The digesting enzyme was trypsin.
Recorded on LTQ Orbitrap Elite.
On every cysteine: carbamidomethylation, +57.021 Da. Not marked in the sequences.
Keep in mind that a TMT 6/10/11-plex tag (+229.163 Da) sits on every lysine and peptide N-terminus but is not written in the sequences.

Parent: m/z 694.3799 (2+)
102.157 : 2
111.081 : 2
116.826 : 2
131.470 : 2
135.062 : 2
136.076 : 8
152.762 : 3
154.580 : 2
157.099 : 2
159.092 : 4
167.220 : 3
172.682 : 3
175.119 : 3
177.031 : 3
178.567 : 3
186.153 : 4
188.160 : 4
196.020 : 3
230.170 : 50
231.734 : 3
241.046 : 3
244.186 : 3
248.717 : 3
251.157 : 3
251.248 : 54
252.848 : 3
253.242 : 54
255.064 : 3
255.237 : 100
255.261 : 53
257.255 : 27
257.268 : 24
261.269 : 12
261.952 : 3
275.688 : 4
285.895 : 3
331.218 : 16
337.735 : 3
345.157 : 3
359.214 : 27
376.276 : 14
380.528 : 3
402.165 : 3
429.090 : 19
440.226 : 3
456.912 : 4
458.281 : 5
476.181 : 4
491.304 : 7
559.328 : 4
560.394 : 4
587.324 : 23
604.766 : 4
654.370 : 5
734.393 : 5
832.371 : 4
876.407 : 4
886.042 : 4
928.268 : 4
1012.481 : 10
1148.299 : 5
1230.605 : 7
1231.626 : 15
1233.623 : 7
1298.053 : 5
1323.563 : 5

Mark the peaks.
immonium Y at 136.076, cleaved tag at 230.170, a1 at 331.218, b1 at 359.214, y1 at 376.276, b2 at 458.281, y2 at 491.304, a3 at 559.328, b3 at 587.324, y3 at 654.370, b4 at 734.393, b6 at 1012.481

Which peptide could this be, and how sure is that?
EVEFYDK 95%